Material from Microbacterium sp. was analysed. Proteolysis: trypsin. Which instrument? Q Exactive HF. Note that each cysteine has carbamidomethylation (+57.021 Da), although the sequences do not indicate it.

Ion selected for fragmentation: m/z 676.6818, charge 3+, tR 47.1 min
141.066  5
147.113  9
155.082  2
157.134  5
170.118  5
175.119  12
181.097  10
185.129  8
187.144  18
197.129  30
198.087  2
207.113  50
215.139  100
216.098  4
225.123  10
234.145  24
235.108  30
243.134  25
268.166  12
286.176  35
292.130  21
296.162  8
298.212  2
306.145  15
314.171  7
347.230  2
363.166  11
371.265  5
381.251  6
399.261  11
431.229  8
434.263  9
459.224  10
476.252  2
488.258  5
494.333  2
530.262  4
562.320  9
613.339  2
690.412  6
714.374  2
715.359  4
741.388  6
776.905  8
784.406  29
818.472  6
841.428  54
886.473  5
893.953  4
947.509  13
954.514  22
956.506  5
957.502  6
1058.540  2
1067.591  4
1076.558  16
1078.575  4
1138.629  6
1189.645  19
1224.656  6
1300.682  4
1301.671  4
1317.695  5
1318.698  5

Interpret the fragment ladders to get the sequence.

The 3+ precursor at m/z 676.6818 corresponds to a neutral mass of 2027.024 Da.

y series (read from the C-terminus; start 19.018, water plus a proton):
y1 147.113: +128.095 = K
y2 234.145: +87.032 = S
y3 347.230: +113.085 = L/I
y4 434.263: +87.033 = S
y5 562.320: +128.057 = Q
y6 690.412: +128.092 = K
y7 818.472: +128.060 = Q
y8 947.509: +129.037 = E
y9 1076.558: +129.049 = E
y10 1189.645: +113.087 = L/I
y11 1317.695: +128.050 = Q
Whole peptide (MH+) minus the last y ion: 710.34 = a gap that this step does not resolve

b series, N-terminal end first, starting from the mass of a proton (1.007):
b2 243.134: +242.127 = a gap that may be E + L/I, or K + N (this step gives no order)
b3 314.171: +71.037 = A

Given the precursor mass, the b ion at 314.171 and the y ion at 1317.695 break bonds that are 397.17 apart: a gap that this step does not resolve

Sequence with mass gaps: [gap 242.127]A[gap 397.17]QLEEQKQSLSK. Any L could be I.

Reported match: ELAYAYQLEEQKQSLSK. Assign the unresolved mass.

242.127 = EL (calculated 242.127)
397.17 = YAY (calculated 397.164)
Its calculated mass is 2027.021 Da, and the precursor gives 2027.024.

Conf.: firm, 99%
Ion assignments: 147.11 = y1, 234.15 = y2, 347.23 = y3, 434.26 = y4, 562.32 = y5, 690.41 = y6, 818.47 = y7, 947.51 = y8, 1076.56 = y9, 1189.65 = y10, 1317.70 = y11, 243.13 = b2, 314.17 = b3, 1058.54 = y9-H2O, 1300.68 = y11-NH3, 225.12 = b2-H2O, 296.16 = b3-H2O, 459.22 = b4-H2O, 530.26 = b5-H2O, 215.14 = a2, 286.18 = a3, 157.13 = LA-CO internal, 185.13 = LA internal, 198.09 = QS-H2O internal, 207.11 = AY-CO internal, 216.10 = QS internal, 235.11 = AY internal, 292.13 = YQ internal, 306.15 = AYA internal, 363.17 = AYQ internal, 476.25 = AYQL internal, 1318.70 = y11 isotope